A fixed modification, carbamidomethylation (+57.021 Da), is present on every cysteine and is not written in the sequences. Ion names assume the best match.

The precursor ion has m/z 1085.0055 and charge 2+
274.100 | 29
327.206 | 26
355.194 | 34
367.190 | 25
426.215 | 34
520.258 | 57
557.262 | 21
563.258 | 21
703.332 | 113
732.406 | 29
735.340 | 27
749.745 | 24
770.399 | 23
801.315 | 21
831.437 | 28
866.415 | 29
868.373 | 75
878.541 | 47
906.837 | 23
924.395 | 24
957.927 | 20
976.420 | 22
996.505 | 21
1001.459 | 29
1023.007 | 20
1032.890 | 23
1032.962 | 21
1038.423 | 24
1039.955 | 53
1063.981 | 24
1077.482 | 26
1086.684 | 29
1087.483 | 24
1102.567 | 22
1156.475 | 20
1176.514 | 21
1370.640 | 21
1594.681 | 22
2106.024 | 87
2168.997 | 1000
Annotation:
* 355.194 = b4
* 557.262 = b6-H2O
* 563.258 = y4
* 703.332 = b7
* 868.373 = y7
* 996.505 = b10-H2O
* 2168.997 = precursor
Call: PSAVGYQPTLATDM(ox)GTMQER
Confidence: toss-up
Other candidates: none
Observed mass: 2167.996 Da

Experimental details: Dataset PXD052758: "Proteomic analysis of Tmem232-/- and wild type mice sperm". The sample comes from Mus musculus. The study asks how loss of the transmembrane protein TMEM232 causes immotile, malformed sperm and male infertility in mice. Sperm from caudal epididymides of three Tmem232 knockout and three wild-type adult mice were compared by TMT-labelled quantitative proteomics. The proteins underwent trypsin digestion. Tandem mass spectra were obtained on timsTOF Pro. Fragments with a clear isotope pattern were recalculated as singly charged ions.